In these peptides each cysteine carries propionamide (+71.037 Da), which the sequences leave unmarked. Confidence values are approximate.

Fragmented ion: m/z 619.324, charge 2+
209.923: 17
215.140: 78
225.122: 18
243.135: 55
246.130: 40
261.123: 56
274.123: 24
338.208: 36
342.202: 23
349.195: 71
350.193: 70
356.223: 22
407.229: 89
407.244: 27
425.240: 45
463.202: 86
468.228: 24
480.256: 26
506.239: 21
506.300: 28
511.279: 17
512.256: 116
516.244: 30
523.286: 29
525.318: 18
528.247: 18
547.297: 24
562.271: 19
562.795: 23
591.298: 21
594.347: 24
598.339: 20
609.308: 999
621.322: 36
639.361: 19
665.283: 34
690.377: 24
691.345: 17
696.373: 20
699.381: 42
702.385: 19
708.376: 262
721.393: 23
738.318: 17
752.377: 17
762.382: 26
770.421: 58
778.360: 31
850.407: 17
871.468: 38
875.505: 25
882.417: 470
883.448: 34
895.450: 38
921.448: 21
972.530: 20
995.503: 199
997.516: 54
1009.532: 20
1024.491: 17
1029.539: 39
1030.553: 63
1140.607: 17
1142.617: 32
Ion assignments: {"y3 +MAK": 349.195, "y4 +Y": 512.256, "y5 +P": 609.308, "y6 +V": 708.376, "y7 +C": 882.417, "y8 +I": 995.503, "b2 +EI": 243.135, "b3 +I": 356.223, "y6-NH3": 691.345, "b2-H2O": 225.122, "b3-H2O": 338.208, "a2": 215.140, "int(CV-CO)": 246.130, "int(PY)": 261.123, "int(CV)": 274.123, "int(PYMA)": 463.202}
Candidates: {"EIICVPYMAK": "tentative", "ELICVPYMAK": "tentative"}
Measured neutral mass: 1236.633 Da

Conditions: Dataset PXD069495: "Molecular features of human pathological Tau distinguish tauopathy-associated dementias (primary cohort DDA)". This one is from Homo sapiens. Sample details: material: cerebral cortex; clinical group: Alzheimer disease; extract: sarkosyl-insoluble fraction. The proteins underwent trypsin digestion. Analysis was carried out on timsTOF Pro.